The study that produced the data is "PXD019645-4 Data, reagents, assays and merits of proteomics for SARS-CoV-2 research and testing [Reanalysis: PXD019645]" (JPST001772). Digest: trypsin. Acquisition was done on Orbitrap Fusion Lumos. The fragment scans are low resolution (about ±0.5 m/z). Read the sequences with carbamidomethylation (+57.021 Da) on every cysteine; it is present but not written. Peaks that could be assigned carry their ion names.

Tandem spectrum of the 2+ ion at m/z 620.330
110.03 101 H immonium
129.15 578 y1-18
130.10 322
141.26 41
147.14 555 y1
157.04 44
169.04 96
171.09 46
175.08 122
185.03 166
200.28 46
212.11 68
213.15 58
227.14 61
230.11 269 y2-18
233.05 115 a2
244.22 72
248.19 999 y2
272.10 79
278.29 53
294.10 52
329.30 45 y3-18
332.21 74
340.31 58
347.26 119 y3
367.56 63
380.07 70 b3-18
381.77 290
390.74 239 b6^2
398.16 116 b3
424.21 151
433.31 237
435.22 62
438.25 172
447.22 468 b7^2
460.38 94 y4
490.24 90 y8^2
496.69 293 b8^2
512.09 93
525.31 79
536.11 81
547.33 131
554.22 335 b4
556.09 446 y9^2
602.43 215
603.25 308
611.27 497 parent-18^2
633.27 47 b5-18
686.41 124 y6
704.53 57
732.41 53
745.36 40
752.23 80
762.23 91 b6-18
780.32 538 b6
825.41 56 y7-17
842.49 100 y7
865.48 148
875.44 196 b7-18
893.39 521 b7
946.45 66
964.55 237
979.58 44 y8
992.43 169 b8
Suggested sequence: EMHRPELVTK [0.99]
PTMs: none | Formula: C53H90N16O16S | Backbone bonds with an ion: 8 of 9 | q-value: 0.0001 | Neutral mass: 1238.645 Da | Residues whose order the peaks leave open: P5-E6